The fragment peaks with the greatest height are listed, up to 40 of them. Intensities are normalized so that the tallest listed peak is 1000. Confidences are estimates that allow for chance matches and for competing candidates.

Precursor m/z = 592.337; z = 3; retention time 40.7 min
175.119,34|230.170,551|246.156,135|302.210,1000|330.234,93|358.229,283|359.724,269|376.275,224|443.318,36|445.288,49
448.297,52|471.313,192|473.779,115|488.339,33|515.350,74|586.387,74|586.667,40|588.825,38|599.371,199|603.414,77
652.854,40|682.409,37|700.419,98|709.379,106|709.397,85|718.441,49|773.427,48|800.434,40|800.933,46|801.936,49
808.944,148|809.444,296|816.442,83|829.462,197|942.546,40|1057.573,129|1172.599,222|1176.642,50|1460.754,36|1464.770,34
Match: [+229.1629]-QLQTELDDARK[+229.1629], probability 99%
Mods: a TMT 6/10/11-plex tag on the N-terminus and a TMT 6/10/11-plex tag on K11; Formula: C70[13C]8H133N19[15N]2O25; Explained intensity: 80%; Cleavages seen: 9 of 10; Organism: Drosophila melanogaster; Measured neutral mass: 1773.989 Da; Residues whose order the peaks leave open: A9-R10
Peak annotations:
175.119,34 none|230.170,551 tag ion|246.156,135 none|302.210,1000 y3²⁺|330.234,93 a1|358.229,283 b1|359.724,269 y4²⁺|376.275,224 y1|443.318,36 a2|445.288,49 none
448.297,52 none|471.313,192 b2|473.779,115 y6²⁺|488.339,33 none|515.350,74 y2-NH3|586.387,74 y3-NH3|586.667,40 precursor-NH3³⁺|588.825,38 y8²⁺|599.371,199 b3|603.414,77 y3
652.854,40 y9²⁺|682.409,37 b4-H2O|700.419,98 b4|709.379,106 none|709.397,85 y10²⁺|718.441,49 y4|773.427,48 none|800.434,40 none|800.933,46 none|801.936,49 none
808.944,148 none|809.444,296 none|816.442,83 y5-NH3|829.462,197 b5|942.546,40 b6|1057.573,129 b7|1172.599,222 b8|1176.642,50 y8|1460.754,36 none|1464.770,34 none

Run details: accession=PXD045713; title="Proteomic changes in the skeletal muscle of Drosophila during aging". This one is from Drosophila melanogaster. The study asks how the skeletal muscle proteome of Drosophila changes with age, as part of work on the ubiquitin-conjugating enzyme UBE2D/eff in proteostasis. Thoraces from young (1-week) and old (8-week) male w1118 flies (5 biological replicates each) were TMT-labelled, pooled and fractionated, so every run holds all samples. Conditions of this sample: run type: fraction series; strain: w1118; material: thorax (skeletal muscle), male; mixed conditions: age 1 week and 8 weeks; fraction: 10. The protease here was trypsin. Mass spectrometer: Orbitrap Fusion. Fragmentation method: HCD.